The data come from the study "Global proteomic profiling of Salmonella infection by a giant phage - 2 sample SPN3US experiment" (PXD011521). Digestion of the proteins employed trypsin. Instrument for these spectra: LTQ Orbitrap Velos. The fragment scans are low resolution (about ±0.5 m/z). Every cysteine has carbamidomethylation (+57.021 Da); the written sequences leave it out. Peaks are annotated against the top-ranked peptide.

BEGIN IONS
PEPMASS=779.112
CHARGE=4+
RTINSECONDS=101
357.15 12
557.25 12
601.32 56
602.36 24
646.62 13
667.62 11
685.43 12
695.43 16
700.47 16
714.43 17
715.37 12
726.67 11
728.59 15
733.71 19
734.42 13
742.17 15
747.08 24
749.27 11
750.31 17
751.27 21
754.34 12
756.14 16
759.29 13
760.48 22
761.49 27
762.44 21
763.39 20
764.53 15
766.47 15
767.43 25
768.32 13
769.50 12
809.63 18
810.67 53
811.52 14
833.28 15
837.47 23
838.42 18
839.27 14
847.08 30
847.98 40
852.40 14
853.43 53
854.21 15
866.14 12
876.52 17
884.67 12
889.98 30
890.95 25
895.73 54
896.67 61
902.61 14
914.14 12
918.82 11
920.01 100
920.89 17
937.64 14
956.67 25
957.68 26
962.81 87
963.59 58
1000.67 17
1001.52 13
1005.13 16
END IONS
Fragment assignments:
b(3): 357.15
b(5): 557.25
y(5): 601.32
y(5) M+1: 602.36
b(6): 685.43
y(6): 700.47
y(14)(2+): 809.63
y(21)(3+): 810.67
y(7): 837.47
y(22)(3+): 853.43
y(16)(2+): 895.73
y(25)(3+): 962.81
Best candidate: LNEAEQVMDM[Oxidation]FGDHFGLNIVHVPAEER (0.55) or LNEAEQVM[Oxidation]DMFGDHFGLNIVHVPAEER (0.45)
Too few site-determining ions to place the modification firmly.